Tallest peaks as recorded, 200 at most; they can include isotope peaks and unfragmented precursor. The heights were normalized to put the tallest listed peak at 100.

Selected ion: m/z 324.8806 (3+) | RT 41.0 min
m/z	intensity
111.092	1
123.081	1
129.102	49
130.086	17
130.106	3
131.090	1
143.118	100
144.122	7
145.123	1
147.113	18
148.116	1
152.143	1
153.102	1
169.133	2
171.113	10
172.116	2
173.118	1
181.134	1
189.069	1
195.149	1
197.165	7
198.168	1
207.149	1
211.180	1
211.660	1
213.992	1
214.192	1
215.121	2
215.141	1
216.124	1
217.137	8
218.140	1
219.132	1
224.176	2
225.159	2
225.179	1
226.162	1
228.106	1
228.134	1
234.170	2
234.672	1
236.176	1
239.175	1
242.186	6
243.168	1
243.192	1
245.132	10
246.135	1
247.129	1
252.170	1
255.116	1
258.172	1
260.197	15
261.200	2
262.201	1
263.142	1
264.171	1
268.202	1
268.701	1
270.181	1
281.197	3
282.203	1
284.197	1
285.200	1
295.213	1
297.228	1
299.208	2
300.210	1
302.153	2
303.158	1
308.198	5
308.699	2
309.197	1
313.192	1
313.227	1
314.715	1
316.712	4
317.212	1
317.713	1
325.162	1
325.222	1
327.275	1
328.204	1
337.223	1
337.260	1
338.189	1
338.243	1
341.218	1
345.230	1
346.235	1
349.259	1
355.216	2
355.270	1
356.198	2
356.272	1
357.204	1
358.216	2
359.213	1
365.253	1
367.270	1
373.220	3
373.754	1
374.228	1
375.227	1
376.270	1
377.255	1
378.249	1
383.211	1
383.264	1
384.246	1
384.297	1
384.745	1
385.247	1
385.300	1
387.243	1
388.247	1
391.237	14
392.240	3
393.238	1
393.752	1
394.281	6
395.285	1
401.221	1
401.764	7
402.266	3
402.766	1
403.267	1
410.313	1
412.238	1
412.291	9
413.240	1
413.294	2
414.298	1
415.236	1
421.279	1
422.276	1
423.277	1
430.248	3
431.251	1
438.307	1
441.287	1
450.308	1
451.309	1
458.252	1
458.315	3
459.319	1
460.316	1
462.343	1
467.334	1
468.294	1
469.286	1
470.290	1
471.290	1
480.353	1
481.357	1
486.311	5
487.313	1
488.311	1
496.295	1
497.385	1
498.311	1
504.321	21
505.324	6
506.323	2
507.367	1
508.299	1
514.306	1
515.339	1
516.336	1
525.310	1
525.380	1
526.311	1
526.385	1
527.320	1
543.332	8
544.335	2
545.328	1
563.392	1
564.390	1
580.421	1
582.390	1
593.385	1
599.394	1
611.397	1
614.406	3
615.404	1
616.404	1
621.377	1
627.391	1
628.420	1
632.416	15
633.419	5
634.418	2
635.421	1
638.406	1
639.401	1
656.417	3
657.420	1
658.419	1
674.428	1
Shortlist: {"GLGLKIMLK": 0.99}
Modified residues: none
Taxon: Homo sapiens
Observed mass: 971.620 Da
Ions assigned:
143.118,a2
129.102,y1-H2O
504.321,y4
147.113,y1
130.086,y1-NH3
632.416,y5
260.197,y2
391.237,y3
245.132,int IM
171.113,b2
412.291,int LGLK
217.137,int IM-CO
401.764,y7++
144.122,a2 13C
242.186,y2-H2O
505.324,y4 13C
633.419,y5 13C
486.311,y4-H2O
308.198,y5-NH3++
316.712,y5++
130.106,y1-H2O 13C
402.266,y7++ 13C
392.240,y3 13C
413.294,int LGLK 13C
261.200,y2 13C
506.323,y4 13C2
172.116,b2 13C
634.418,y5 13C2
358.216,int IML
308.699,y5-NH3++ 13C
299.208,int GLK
487.313,y4-H2O 13C
246.135,int IM 13C
317.212,y5++ 13C
228.134,b3
148.116,y1 13C
402.766,y7++ 13C2
218.140,int IM-CO 13C
355.270,int LKI
131.090,y1-NH3 13C
243.168,y2-NH3
284.197,int LGL
243.192,y2-H2O 13C
317.713,y5++ 13C2
341.218,b4
635.421,y5 13C3
403.267,y7++ 13C3
153.102,b2-H2O
145.123,a2 13C2
300.210,int GLK 13C
414.298,int LGLK 13C2
356.272,int LKI 13C
564.390,b6-H2O
262.201,y2 13C2
173.118,b2 13C2

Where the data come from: Sampled organism(s): Homo sapiens. The proteins had been digested by trypsin. For these spectra the fragmentation method was HCD.